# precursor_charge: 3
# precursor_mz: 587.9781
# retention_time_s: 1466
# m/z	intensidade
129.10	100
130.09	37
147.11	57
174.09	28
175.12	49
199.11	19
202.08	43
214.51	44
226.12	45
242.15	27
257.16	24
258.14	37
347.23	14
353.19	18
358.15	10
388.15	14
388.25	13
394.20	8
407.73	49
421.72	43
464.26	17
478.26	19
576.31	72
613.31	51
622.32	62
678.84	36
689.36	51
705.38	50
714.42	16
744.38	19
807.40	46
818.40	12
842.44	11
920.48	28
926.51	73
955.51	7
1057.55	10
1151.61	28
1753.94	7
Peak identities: y1 +K 147.11; y3 +LQ 388.25; y7 807.40; y8 +L 920.48; y9 +H 1057.55; b6 705.38; b6++ 353.19; b7 +H 842.44; b7++ 421.72; b8 +L 955.51; b8++ 478.26; b11++ +SNS 622.32; b13++ +ML 744.38; y1-H2O 129.10; y1-NH3 130.09; y2-H2O 257.16; y2-NH3 258.14; b11-H2O++ 613.31; b12-H2O++ 678.84; LQ internal 242.15
Putative peptide: RPVSHQHLSNSMLQK
Certainty: secure
Mods: none; Theoretical neutral mass: 1760.9104 Da; Bond coverage: 7 of 14; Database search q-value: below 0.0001; Source protein: Zinc finger protein 217 (Zfp217, Q3U0X6); Protein positions: 1008-1022; Species: Mus musculus; Residues whose order the peaks leave open: R1-Q6, S9-S11
Further peaks fit a co-eluting peptide: NSGEPEPQPDSQRPVK, charge 3, m/z 588.95; its peaks: b2 202.08; b4 388.15; y6 714.42; y8 926.51; y10 1151.61

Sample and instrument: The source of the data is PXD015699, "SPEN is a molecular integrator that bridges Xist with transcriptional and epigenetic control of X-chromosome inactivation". The sample is from Mus musculus. Peptides were generated by digestion with trypsin. The instrument in this experiment was Q Exactive HF-X; ions were fragmented by HCD.